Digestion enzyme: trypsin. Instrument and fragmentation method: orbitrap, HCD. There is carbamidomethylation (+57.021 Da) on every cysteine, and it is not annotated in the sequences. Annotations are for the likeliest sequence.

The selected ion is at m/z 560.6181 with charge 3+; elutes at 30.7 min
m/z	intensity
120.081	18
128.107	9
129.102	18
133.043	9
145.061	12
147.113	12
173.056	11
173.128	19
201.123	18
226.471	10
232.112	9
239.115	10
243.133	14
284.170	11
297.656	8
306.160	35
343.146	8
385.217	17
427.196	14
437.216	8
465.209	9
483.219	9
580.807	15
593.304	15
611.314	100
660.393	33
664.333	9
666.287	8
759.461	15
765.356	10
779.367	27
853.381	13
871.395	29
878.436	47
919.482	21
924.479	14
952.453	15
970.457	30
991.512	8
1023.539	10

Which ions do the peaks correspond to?
120.08 Imm-F, 129.10 y(1)-H2O+, 145.06 a(2)+, 147.11 y(1)+, 173.06 b(2)+, 239.12 int(TH), 284.17 y(2)+, 306.16 y(5)++, 385.22 y(3)+, 427.20 b(8)-H2O++, 465.21 int(PETH), 580.81 y(10)++, 593.30 y(5)-H2O+, 611.31 y(5)+, 853.38 b(8)-H2O+, 871.40 b(8)+, 924.48 y(8)+, 952.45 b(9)-H2O+, 970.46 b(9)+, 1023.54 y(9)+

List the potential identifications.
DGTFVHVDVVPETHK (firm, 99%)